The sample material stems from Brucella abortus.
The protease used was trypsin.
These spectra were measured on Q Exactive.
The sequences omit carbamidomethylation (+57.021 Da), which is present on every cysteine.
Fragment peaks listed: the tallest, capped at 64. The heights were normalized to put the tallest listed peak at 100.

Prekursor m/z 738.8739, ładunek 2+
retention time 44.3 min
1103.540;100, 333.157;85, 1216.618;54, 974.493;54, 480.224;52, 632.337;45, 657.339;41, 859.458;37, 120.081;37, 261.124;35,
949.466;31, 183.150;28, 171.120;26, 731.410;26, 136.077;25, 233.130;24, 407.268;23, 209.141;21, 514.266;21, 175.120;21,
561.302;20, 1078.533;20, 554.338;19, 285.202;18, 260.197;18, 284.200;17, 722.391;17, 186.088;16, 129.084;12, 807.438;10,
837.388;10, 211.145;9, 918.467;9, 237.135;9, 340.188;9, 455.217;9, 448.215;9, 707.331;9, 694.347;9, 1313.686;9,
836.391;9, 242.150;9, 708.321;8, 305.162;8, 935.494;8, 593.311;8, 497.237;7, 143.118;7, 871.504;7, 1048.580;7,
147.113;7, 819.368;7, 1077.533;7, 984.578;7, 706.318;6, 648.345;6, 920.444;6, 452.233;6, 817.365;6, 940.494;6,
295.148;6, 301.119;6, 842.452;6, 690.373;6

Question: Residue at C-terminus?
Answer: Arginine (R)

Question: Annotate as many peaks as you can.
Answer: 175.12 y_1 | 448.22 y_4 | 561.30 y_5 | 632.34 y_6 | 731.41 y_7 | 859.46 y_8 | 974.49 y_9 | 1103.54 y_10 | 1216.62 y_11 | 1313.69 y_12 | 657.34 y_12(2+) | 261.12 b_2 | 842.45 y_8-NH3 | 648.35 y_12-H2O(2+) | 233.13 a_2 | 183.15 internal PI-CO | 211.15 internal PI | 284.20 internal VAL | 340.19 internal PIE | 455.22 internal PIED | 136.08 imm Y

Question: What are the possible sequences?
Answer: YPIEDQVALSGER, 99%